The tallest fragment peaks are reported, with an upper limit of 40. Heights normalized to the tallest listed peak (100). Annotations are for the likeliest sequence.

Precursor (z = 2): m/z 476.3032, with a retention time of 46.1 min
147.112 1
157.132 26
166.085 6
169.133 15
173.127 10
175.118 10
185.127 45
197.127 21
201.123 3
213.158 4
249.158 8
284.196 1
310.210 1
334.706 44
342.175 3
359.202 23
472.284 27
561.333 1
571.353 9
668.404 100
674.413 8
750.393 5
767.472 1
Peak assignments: {"175.12": "y1 +R", "359.20": "y3 +PS", "472.28": "y4 +I", "571.35": "y5 +V", "668.40": "y6 +P", "334.71": "y6^2", "767.47": "y7 +V", "185.13": "b2 +AL", "284.20": "b3 +V", "342.18": "y3-NH3", "157.13": "a2", "169.13": "int(VP-CO)", "197.13": "int(VP)", "213.16": "int(LV)", "310.21": "int(LVP)"}
Top candidate: ALVPVIPSR
Certainty: 65%
Next best: ALVPVLPSR, 35%
Leucine and isoleucine cannot be told apart here.

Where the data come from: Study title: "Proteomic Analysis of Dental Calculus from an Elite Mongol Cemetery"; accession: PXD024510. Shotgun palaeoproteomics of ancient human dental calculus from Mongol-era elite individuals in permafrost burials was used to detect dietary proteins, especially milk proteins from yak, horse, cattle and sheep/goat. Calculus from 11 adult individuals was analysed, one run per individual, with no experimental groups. Recorded for this sample: organism: Homo sapiens; material: dental calculus (archaeological); extract: SP3 protein extraction, trypsin digest. The proteins underwent trypsin digestion.